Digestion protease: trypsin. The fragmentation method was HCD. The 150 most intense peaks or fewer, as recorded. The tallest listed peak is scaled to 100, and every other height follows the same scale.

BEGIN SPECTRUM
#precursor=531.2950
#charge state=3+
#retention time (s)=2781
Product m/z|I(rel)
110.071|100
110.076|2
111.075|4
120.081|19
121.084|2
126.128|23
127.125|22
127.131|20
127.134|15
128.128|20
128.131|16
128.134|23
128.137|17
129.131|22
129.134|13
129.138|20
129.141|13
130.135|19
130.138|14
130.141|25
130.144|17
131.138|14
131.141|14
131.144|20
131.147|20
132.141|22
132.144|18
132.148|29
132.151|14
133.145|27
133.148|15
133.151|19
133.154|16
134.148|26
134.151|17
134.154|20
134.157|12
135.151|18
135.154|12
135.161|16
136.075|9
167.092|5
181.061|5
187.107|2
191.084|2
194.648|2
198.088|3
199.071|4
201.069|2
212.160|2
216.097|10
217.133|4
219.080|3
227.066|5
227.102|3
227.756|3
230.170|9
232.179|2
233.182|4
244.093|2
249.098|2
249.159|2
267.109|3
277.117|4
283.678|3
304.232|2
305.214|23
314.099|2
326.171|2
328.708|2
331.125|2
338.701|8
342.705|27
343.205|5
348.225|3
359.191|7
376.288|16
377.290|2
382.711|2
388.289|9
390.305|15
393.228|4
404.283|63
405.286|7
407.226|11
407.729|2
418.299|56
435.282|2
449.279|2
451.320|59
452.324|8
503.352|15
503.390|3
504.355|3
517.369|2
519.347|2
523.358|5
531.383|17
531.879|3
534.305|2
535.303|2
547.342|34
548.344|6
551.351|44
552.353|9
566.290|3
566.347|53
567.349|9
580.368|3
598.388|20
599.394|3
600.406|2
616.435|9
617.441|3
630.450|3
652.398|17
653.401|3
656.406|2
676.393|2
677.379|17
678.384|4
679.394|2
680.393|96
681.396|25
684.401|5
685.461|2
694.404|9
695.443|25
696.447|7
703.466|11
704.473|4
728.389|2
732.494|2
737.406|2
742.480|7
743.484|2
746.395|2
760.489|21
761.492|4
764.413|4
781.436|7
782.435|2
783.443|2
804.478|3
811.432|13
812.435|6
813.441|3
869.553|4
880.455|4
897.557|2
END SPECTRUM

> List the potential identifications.
(+304.21)-VFEMSQDK(+304.21)
Probability: 99%

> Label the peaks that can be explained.
680.393 b3 | 404.283 b1 | 451.320 y1 | 566.347 y2 | 551.351 b2 | 132.148 reporter ion | 133.145 reporter ion | 134.148 reporter ion | 130.141 reporter ion | 681.396 b3 iso1 | 128.134 reporter ion | 305.214 tag ion | 126.128 reporter ion | 129.131 reporter ion | 132.141 reporter ion | 127.125 reporter ion | 127.131 reporter ion | 129.138 reporter ion | 134.154 reporter ion | 131.147 reporter ion | 128.128 reporter ion | 131.144 reporter ion | 120.081 immonium F | 130.135 reporter ion | 133.151 reporter ion | 132.144 reporter ion | 135.151 reporter ion | 677.379 y3-NH3 | 134.151 reporter ion | 130.144 reporter ion | 128.137 reporter ion | 652.398 a3 | 135.161 reporter ion | 133.154 reporter ion | 128.131 reporter ion | 376.288 a1 | 127.134 reporter ion | 133.148 reporter ion | 130.138 reporter ion | 131.141 reporter ion | 131.138 reporter ion | 132.151 reporter ion | 129.141 reporter ion | 811.432 b4 | 129.134 reporter ion | 135.154 reporter ion | 134.157 reporter ion | 216.097 internal-SQ | 567.349 y2 iso1 | 694.404 y3 | 552.353 b2 iso1 | 452.324 y1 iso1 | 338.701 y3-H2O++ | 781.436 y4 | 405.286 b1 iso1 | 812.435 b4 iso1 | 523.358 a2 | 880.455 b5-H2O | 678.384 y3-NH3 iso1 | 764.413 y4-NH3 | 277.117 internal-FE | 653.401 a3 iso1 | 219.080 internal-MS | 813.441 b4 iso2 | 283.678 y2++ | 198.088 internal-SQ-H2O | 783.443 a4 | 679.394 y3-NH3 iso2 | 244.093 internal-QD | 377.290 a1 iso1 | 331.125 internal-SQD | 201.069 internal-MS-H2O | 121.084 immonium F iso1 | 382.711 y4-NH3++ | 782.435 y4 iso1 | 191.084 internal-MS-CO | 676.393 y3-H2O